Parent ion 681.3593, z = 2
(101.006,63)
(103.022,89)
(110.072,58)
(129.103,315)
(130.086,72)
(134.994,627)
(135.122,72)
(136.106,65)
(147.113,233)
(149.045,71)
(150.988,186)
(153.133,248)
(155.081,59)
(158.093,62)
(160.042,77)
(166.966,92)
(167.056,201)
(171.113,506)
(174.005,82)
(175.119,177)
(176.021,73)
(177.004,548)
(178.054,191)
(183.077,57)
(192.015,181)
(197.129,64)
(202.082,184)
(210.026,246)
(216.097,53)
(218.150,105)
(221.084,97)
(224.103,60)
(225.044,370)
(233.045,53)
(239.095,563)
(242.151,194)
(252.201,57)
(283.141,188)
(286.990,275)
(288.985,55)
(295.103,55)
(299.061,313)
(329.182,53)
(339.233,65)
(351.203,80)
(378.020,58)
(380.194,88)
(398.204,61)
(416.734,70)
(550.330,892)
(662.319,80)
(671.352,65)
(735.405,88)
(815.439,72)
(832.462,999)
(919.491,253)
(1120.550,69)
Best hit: LGASNSPGQPNSVK(+6)
ID confidence: 99%
Mods: a heavy SILAC label on K14
Formula: C50[13C]6H94N18O21
Source protein: RNA-binding protein 25 (Rbm25, B2RY56)
Residues: 667-680
Protein's organism: Mus musculus
Order not fixed by the main ion series: L1-G2, G8-Q9, P10-N11
Explained peaks: 153.133 (y1+); 252.201 (y2+); 339.233 (y3+); 550.330 (y5+); 735.405 (y7+); 832.462 (y8+); 416.734 (y8++); 919.491 (y9+); 171.113 (b2+); 242.151 (b3+); 329.182 (b4+); 135.122 (y1-H2O+); 136.106 (y1-NH3+); 815.439 (y8-NH3+); 216.097 (internal-GAS); 283.141 (internal-PGQ); 380.194 (internal-PGQP); 398.204 (internal-PNSV)

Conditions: Sample origin: Mus musculus. Conditions of this sample: material: embryonic stem cells; silac mix: Tet1 FLAG IP (light) vs empty vector IP (heavy). Digestion enzyme: trypsin. Precursors were fragmented using HCD; instrument: LTQ Orbitrap Velos.